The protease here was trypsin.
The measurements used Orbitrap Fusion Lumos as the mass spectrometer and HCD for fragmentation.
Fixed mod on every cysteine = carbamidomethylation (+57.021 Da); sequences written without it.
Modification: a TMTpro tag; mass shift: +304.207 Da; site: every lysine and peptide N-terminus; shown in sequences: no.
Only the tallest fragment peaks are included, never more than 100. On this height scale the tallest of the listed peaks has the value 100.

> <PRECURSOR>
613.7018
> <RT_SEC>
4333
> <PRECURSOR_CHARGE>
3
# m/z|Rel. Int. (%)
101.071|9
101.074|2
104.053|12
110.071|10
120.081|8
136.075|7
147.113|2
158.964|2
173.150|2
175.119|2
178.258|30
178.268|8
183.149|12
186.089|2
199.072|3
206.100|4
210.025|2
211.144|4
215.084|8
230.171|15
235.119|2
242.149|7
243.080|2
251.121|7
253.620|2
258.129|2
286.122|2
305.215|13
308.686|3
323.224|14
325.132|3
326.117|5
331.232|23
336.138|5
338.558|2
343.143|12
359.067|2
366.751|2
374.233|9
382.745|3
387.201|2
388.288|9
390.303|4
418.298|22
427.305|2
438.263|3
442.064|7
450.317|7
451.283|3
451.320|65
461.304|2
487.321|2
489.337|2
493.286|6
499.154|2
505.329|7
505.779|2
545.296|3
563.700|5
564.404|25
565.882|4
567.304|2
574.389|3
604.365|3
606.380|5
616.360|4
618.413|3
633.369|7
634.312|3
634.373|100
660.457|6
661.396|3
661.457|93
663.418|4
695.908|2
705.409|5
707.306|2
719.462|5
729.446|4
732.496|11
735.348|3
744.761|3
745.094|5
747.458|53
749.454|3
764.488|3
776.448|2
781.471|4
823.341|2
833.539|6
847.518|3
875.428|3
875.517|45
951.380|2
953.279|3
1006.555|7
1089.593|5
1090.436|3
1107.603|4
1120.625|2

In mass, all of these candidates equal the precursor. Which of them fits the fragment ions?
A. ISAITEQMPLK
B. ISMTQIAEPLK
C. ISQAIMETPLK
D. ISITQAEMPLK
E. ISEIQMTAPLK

E

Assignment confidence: high, 99%
Identified fragments: b3 at 634.373, y3 at 661.457, y1 at 451.320, b4 at 747.458, b5 at 875.517, y2 at 564.404, y3^2+ at 331.232, b1 at 418.298, tag ion at 305.215, Imm-M at 104.053, int PL-CO at 183.149, y4 at 732.496, Imm-Q at 101.071, int IQ at 242.149, b2 at 505.329, b6 at 1006.555, y5 at 833.539, a4 at 719.462, b7-H2O at 1089.593, a3 at 606.380, b4-H2O at 729.446, b7 at 1107.603, int PL at 211.144, a1 at 390.303, b3-H2O at 616.360, a5 at 847.518, y4^2+ at 366.751, b2-H2O at 487.321